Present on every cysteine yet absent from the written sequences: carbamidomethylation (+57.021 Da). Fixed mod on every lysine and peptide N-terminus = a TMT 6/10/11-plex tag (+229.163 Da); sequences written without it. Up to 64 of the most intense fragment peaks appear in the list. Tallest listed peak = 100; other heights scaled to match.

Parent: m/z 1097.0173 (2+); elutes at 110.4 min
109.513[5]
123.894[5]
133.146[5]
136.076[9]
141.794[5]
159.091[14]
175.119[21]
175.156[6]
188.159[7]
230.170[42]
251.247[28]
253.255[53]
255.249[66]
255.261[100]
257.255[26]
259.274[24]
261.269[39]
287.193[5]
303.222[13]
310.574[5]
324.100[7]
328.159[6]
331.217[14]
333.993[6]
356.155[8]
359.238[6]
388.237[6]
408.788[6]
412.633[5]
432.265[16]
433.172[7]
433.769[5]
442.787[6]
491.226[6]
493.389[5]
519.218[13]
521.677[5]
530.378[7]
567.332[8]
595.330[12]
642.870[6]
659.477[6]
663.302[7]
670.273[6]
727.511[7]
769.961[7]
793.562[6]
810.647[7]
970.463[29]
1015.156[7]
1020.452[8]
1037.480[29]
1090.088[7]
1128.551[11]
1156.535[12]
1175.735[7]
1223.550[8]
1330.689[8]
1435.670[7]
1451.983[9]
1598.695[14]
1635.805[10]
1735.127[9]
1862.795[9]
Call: TTYSGSGSWPSGNYCIAR, fairly confident, 90%
PTMs: only the fixed ones | Error: +1.9 ppm | Bond coverage: 7 of 17 | Protein: Apextrin C-terminal domain-containing protein (AM593_05887, A0A3L5TUU9) | Species: Mytilus galloprovincialis | Neutral mass: 2192.020 Da | Residues the ladder does not order: S4-S8, P10-C15, I16-A17
Interpreted peaks:
109.513[5] = none
123.894[5] = none
133.146[5] = none
136.076[9] = immonium Y
141.794[5] = none
159.091[14] = immonium W
175.119[21] = y1
175.156[6] = none
188.159[7] = none
230.170[42] = tag ion
251.247[28] = none
253.255[53] = none
255.249[66] = none
255.261[100] = none
257.255[26] = none
259.274[24] = none
261.269[39] = none
287.193[5] = none
303.222[13] = a1
310.574[5] = none
324.100[7] = none
328.159[6] = none
331.217[14] = b1
333.993[6] = none
356.155[8] = internal-PSGN
359.238[6] = y3
388.237[6] = none
408.788[6] = none
412.633[5] = none
432.265[16] = b2
433.172[7] = none
433.769[5] = none
442.787[6] = none
491.226[6] = none
493.389[5] = none
519.218[13] = internal-PSGNY
521.677[5] = none
530.378[7] = none
567.332[8] = a3
595.330[12] = b3
642.870[6] = none
659.477[6] = none
663.302[7] = none
670.273[6] = none
727.511[7] = none
769.961[7] = none
793.562[6] = none
810.647[7] = none
970.463[29] = b8
1015.156[7] = none
1020.452[8] = y9-NH3
1037.480[29] = y9
1090.088[7] = none
1128.551[11] = a9
1156.535[12] = b9
1175.735[7] = none
1223.550[8] = y10
1330.689[8] = none
1435.670[7] = none
1451.983[9] = none
1598.695[14] = y15
1635.805[10] = none
1735.127[9] = none
1862.795[9] = y17

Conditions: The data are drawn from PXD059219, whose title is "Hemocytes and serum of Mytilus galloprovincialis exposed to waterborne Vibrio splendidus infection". Source organism: Mytilus galloprovincialis. Experimental condition: run type: fraction series; material: hemocytes; tmt mix: 5 control and 5 Vibrio splendidus infected pools; fraction: high pH fraction 5. Protease for the digest: trypsin. Spectrometer: LTQ Orbitrap Elite.